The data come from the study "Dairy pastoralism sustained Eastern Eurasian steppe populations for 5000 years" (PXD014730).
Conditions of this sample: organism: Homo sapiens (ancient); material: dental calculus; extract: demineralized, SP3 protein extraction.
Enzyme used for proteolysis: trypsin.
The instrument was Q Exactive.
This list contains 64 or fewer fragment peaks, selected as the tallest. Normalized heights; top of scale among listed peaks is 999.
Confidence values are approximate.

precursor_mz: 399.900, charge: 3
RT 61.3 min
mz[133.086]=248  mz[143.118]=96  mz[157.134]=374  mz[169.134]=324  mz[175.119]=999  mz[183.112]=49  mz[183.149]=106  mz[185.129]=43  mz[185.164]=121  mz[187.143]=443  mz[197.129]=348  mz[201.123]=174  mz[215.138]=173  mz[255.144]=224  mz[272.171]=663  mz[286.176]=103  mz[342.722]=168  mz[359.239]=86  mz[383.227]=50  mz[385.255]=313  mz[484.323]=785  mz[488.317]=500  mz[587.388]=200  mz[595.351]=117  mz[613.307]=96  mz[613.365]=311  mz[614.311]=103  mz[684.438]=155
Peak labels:
175.119 y1
484.323 y4
272.171 y2
187.143 a2
157.134 LA-CO internal
197.129 b2-H2O
385.255 y3
613.365 y5
255.144 y2-NH3
215.138 b2
595.351 y5-H2O
286.176 b3
185.129 LA internal
Leading candidate: TLAAEVEVLPR
How sure: near certain
Molecular formula: C53H92N14O17
Matched intensity: 66%
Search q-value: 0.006
Neutral mass: 1196.678 Da
Order taken from the database: T1-L2, A4-V6